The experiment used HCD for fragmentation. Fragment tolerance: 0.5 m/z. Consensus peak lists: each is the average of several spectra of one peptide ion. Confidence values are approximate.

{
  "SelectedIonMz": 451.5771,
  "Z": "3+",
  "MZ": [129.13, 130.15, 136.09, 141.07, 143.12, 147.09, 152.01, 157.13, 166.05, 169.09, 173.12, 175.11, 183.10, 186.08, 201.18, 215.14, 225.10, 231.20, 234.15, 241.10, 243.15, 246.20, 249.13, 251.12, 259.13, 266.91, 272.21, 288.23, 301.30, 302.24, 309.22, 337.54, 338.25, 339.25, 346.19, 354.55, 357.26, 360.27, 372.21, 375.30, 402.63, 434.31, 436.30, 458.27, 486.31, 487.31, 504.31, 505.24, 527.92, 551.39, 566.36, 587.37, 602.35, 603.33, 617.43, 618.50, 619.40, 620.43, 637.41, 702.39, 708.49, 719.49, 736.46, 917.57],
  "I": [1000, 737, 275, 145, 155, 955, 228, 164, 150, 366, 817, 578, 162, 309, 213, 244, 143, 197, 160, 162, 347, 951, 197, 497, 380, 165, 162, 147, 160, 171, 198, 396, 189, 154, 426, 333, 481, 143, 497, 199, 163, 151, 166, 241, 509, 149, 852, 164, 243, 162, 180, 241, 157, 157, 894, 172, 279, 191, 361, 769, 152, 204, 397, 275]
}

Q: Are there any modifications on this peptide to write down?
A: None to report.

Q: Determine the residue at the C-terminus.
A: Lysine, written K.

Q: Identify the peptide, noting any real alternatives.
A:
- GQLHSNVLEEVK (confidence 0.99)

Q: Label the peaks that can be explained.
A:
* 147.09 = y1
* 246.20 = y2
* 375.30 = y3
* 504.31 = y4
* 617.43 = y5
* 309.22 = y5++
* 917.57 = y8
* 527.92 = y9++
* 186.08 = b2
* 436.30 = b4
* 637.41 = b6
* 736.46 = b7
* 129.13 = y1-H2O
* 169.09 = b2-NH3
* 505.24 = y4 isotope
* 618.50 = y5 isotope

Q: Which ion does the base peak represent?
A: Peak at m/z 129.13, assigned y1-H2O: the last residue (K), charge 1+ after loss of water.

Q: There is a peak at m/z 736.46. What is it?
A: The signal at m/z 736.46 corresponds to b7, namely the first 7 residues (GQLHSNV), charge 1+.

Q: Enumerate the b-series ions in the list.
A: b2, b4, b6 and b7.

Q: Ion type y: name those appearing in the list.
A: y1, y2, y3, y4, y5, y8 and y9.